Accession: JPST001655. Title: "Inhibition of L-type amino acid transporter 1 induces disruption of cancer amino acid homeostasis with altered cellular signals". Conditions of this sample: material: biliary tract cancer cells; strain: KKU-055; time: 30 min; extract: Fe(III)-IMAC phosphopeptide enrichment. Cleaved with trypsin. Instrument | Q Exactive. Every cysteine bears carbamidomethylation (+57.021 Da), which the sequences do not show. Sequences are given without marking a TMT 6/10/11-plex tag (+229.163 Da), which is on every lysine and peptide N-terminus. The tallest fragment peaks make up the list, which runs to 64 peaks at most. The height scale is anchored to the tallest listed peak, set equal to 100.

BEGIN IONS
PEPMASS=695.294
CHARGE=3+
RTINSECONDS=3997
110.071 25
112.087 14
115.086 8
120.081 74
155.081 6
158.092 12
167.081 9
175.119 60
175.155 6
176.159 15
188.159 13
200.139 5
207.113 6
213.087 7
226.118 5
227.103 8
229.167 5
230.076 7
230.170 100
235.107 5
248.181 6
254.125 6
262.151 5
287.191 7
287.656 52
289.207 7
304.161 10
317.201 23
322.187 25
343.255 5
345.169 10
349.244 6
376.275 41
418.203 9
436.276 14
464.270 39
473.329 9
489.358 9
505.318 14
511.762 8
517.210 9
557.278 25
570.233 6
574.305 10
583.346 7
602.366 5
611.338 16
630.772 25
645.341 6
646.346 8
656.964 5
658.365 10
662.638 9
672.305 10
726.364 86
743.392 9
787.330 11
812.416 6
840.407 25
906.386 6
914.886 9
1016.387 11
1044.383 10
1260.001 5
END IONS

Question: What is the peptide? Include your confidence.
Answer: SFFDNIS[Phospho]CDDNRER
Confidence in the match: 0.99

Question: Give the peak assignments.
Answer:
112.087,imm. R-17
120.081,imm. F
158.092,y1-17
175.119,y1
230.076,DN internal
230.170,cleaved tag
287.656,y4(2+)
289.207,a1
304.161,y2
317.201,b1
345.169,y5(2+)
436.276,a2
464.270,b2
517.210,y8-98(2+)
557.278,y4-17
574.305,y4
583.346,a3
611.338,b3
630.772,y10-98(2+)
662.638,parent-98(3+)
672.305,y5-17
726.364,b4
787.330,y6-17
812.416,a5
840.407,b5
906.386,b13-98(2+)

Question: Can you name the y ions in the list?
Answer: y1, y2, y4 and y5.

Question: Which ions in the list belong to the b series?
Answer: b1, b2, b3, b4 and b5.

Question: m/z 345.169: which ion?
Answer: That's y5(2+) at m/z 345.169, in other words the last 5 residues (DNRER), charge 2+.

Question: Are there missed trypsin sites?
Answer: 1 missed: after R12.